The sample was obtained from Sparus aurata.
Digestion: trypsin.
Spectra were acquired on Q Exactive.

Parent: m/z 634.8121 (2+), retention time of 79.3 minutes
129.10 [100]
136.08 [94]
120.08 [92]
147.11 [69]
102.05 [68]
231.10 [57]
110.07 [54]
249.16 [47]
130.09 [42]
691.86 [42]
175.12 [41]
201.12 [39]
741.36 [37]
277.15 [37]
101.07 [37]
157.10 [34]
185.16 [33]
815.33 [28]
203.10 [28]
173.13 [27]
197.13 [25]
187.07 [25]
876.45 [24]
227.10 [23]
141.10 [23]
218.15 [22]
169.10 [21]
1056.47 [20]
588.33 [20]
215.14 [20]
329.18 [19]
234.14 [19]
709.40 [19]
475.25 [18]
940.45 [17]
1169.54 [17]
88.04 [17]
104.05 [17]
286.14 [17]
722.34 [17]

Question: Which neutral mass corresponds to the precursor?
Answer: 1267.610 Da, obtained as 2 × (m/z − 1.00728).

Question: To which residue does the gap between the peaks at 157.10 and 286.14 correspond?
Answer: It works out to 129.04, which fits glutamate (E) (residue mass 129.04).

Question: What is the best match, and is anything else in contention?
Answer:
  VGEEITC[Carbamidomethyl]FVSK - confident

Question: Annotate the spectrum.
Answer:
102.05 E immonium
120.08 F immonium
129.10 a2
130.09 y1-NH3
147.11 y1
157.10 b2
234.14 y2
286.14 b3
741.36 y6
1169.54 y10